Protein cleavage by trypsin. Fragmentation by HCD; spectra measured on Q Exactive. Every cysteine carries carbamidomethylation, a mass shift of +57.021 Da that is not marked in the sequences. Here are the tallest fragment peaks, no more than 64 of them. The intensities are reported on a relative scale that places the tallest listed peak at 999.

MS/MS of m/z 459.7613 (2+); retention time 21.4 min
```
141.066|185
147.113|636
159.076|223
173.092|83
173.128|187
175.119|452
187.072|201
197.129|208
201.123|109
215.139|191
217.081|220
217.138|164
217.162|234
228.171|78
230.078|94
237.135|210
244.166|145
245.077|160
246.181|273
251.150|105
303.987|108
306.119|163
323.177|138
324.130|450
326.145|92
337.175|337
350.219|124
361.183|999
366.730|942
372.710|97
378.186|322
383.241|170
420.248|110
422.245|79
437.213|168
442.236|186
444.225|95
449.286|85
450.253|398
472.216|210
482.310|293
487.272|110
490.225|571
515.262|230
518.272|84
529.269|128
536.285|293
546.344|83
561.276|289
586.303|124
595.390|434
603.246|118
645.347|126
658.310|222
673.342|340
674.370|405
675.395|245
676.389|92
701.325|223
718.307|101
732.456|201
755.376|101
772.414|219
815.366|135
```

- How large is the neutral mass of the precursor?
  Take the m/z, subtract 1.00728, multiply what remains by 2, and you get 917.508 Da.

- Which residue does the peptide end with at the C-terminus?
  That is lysine (K).

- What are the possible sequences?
  GEHLVHVK
Probability: 99%

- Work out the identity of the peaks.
  147.113: y1
246.181: y2
383.241: y3
482.310: y4
595.390: y5
732.456: y6
366.730: y6++
187.072: b2
324.130: b3
437.213: b4
536.285: b5
673.342: b6
337.175: b6++
772.414: b7
228.171: y2-H2O
422.245: y7-H2O++
306.119: b3-H2O
518.272: b5-H2O
159.076: a2
645.347: a6
350.219: int HLV
449.286: int LVHV

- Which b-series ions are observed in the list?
  b2, b3, b4, b5, b6 and b7.

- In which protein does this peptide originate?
  Filamin A (FLNA, F1N169), residues 2017 to 2024.

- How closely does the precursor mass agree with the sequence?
  Theoretical m/z 459.7614; mass error -0.3 ppm.

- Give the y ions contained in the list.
  y1, y2, y3, y4, y5 and y6.